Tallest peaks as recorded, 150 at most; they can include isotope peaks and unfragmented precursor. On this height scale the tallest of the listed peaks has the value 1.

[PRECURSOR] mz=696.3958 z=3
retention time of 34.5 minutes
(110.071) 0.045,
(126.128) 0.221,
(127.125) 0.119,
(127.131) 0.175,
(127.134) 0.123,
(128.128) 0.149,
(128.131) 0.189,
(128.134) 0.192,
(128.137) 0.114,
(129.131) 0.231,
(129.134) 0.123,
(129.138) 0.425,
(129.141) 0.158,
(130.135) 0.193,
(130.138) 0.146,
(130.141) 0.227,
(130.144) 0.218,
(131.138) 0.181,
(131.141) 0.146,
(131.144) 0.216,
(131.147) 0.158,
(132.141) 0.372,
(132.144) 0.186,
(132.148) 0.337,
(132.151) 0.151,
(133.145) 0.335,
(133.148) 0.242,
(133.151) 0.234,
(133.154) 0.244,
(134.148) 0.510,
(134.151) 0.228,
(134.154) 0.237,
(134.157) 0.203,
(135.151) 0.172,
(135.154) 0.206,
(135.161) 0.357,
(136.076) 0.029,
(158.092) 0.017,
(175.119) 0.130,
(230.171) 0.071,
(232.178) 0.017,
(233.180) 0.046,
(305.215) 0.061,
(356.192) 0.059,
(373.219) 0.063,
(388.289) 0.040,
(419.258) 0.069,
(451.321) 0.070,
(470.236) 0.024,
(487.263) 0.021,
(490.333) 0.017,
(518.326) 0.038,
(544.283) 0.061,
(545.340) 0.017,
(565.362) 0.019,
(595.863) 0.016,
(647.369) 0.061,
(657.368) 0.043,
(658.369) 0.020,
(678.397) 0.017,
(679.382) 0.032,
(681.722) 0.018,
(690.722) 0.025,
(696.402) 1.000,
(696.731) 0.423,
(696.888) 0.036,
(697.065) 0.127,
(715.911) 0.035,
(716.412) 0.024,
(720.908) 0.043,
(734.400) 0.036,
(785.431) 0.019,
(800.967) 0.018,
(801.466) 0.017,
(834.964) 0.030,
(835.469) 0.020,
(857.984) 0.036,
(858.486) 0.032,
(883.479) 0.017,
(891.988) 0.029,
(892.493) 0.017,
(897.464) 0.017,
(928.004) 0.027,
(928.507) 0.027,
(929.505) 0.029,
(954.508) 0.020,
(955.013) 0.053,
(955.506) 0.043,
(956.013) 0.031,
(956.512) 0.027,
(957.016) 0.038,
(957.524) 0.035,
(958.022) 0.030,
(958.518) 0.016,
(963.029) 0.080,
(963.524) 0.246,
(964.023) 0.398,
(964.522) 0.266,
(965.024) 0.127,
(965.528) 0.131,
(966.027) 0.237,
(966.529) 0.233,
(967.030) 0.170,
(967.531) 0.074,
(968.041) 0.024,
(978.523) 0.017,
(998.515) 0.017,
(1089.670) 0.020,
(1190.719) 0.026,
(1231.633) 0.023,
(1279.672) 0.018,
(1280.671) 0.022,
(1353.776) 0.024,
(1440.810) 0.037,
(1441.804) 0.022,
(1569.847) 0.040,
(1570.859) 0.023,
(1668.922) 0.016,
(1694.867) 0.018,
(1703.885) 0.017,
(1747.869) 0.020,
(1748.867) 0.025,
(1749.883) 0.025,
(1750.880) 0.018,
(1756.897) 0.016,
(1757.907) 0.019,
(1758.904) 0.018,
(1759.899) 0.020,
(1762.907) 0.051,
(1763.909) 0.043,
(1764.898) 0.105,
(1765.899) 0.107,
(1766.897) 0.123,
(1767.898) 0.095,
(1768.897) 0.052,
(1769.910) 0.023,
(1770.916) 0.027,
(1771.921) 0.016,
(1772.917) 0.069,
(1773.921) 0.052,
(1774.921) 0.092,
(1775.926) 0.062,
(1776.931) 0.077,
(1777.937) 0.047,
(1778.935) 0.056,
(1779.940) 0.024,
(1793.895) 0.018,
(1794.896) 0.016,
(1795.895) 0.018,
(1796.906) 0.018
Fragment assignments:
175.119,y1
373.219,y3
487.263,y4
544.283,y5
657.368,y6
1089.670,y7
545.340,y7^2
1190.719,y8
595.863,y8^2
1353.776,y9
1440.810,y10
720.908,y10^2
1569.847,y11
785.431,y11^2
1668.922,y12
834.964,y12^2
419.258,b1
518.326,b2
647.369,b3
734.400,b4
897.464,b5
998.515,b6
715.911,b7^2
800.967,b9^2
857.984,b10^2
158.092,y1-NH3
356.192,y3-NH3
470.236,y4-NH3
490.333,a2
690.722,precursor-NH3^3
136.076,imm Y
305.215,cleaved tag
126.128,reporter
127.125,reporter
127.131,reporter
127.134,reporter
128.128,reporter
128.131,reporter
128.134,reporter
128.137,reporter
129.131,reporter
129.134,reporter
129.138,reporter
129.141,reporter
130.135,reporter
130.138,reporter
130.141,reporter
130.144,reporter
131.138,reporter
131.141,reporter
131.144,reporter
131.147,reporter
132.141,reporter
132.144,reporter
132.148,reporter
132.151,reporter
133.145,reporter
133.148,reporter
133.151,reporter
133.154,reporter
134.148,reporter
134.151,reporter
134.154,reporter
134.157,reporter
135.151,reporter
135.154,reporter
135.161,reporter
658.369,y6 isotope
716.412,b7^2 isotope
801.466,b9^2 isotope
835.469,y12^2 isotope
858.486,b10^2 isotope
1441.804,y10 isotope
1570.859,y11 isotope
Shortlist:
  (tmtpro)-NVESYTK(tmtpro)LGNPTR	near certain, 99%
Modified residues: a TMTpro tag on the N-terminus and a TMTpro tag on K7; Formula: C79[13C]14H153N21[15N]4O28; Monoisotopic mass: 2086.1668 Da; Mass error: -0.6 ppm; Explained intensity: 61%; Backbone bonds with an ion: 11 of 12; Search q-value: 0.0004; Measured neutral mass: 2086.166 Da; Order not fixed by the main ion series: P11-T12

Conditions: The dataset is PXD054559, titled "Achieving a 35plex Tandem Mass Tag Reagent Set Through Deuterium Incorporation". Species: Homo sapiens. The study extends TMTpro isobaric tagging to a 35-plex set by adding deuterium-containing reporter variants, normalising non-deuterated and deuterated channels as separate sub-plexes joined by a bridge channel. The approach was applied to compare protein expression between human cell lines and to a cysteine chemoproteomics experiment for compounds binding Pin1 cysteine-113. Sample conditions: material: cells. The proteins had been digested by trypsin. Spectra were acquired by HCD fragmentation.